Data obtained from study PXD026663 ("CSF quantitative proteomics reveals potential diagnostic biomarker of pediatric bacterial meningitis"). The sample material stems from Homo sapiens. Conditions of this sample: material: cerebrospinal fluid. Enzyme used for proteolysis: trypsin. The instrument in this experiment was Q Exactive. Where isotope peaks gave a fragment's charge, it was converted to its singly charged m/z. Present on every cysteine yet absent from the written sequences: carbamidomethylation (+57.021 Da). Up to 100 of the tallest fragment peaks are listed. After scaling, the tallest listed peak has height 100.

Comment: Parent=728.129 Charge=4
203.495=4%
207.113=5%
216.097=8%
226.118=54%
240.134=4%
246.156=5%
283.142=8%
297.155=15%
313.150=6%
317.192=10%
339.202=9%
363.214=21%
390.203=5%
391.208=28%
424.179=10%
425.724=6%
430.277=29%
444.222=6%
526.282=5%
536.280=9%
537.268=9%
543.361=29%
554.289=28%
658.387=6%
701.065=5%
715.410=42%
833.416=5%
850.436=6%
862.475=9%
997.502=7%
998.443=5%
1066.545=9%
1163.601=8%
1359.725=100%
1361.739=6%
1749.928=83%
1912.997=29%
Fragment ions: 246.156 [y2], 317.192 [y3], 430.277 [y4], 543.361 [y5], 658.387 [y6], 715.410 [y7], 862.475 [y8], 1163.601 [y11], 1359.725 [y13], 1749.928 [y17], 1912.997 [y18], 216.097 [b2], 313.150 [b3], 554.289 [b5], 850.436 [b8], 997.502 [b9], 424.179 [b4-NH3], 536.280 [b5-H2O], 537.268 [b5-NH3], 833.416 [b8-NH3], 226.118 [int PQ], 297.155 [int PQA], 339.202 [int PQL], 391.208 [int PVGH], 444.222 [int PQAF]
Best match: QSPQLPQAFYPVGHPVDVSFGDLLAAR
Match confidence: 99%
Cleavages seen: 15 of 26; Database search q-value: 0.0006; Source protein: Peptidyl-glycine alpha-amidating monooxygenase (PAM, P19021); Neutral mass: 2908.487 Da; Residues the ladder does not order: Q1-S2, Q4-L5, P6-A8, P11-H14, P15-V16, D17-S19, A26-R27